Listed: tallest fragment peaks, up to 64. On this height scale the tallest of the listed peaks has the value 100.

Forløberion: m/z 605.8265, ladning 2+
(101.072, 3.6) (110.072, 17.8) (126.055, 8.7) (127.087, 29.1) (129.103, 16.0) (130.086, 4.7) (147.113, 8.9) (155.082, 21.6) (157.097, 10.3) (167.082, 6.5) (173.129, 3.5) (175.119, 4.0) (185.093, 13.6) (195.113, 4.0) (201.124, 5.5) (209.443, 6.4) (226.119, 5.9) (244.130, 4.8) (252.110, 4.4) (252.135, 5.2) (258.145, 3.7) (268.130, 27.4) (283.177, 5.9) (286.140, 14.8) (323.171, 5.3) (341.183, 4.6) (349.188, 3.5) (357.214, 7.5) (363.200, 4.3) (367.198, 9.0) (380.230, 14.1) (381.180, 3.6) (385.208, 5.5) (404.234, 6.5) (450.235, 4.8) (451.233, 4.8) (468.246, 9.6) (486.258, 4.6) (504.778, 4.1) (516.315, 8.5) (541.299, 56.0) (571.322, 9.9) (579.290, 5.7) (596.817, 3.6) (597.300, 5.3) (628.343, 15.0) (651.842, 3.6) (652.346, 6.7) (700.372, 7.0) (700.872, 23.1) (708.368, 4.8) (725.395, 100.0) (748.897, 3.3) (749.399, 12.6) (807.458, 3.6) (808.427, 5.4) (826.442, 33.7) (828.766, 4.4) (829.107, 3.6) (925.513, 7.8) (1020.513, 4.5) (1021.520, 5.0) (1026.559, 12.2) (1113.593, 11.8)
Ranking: {"PSTVTPGPAQQK": "secure"}
Elemental formula: C52H87N15O18; Calculated monoisotopic mass: 1209.6354 Da; Protein: Small proline-rich protein 3 (SPRR3, Q9UBC9); Position in protein: 154-165; Measured neutral mass: 1209.638 Da; Order taken from the database: P8-A9
Peak identities:
immonium Q: 101.07
int PG-CO: 127.09
y1-H2O: 129.10
y1-NH3: 130.09
y1: 147.11
int PG: 155.08
a2: 157.10
b2-H2O: 167.08
int TV-CO: 173.13
b2: 185.09
int TV: 201.12
int GPA: 226.12
int PGP: 252.14
a3: 258.15
b3-H2O: 268.13
b3: 286.14
int PGPA: 323.17
a4: 357.21
y7 2+: 363.20
b4-H2O: 367.20
b4: 385.21
int PGPAQ: 451.23
b5-H2O: 468.25
b5: 486.26
y10-H2O 2+: 504.78
y5: 571.32
int PGPAQQ: 579.29
prec-H2O 2+: 596.82
y6: 628.34
y7-NH3: 708.37
y7: 725.40
b9: 808.43
y8: 826.44
y9: 925.51
y10: 1026.56
y11: 1113.59

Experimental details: Sample: Homo sapiens. These are HCD spectra.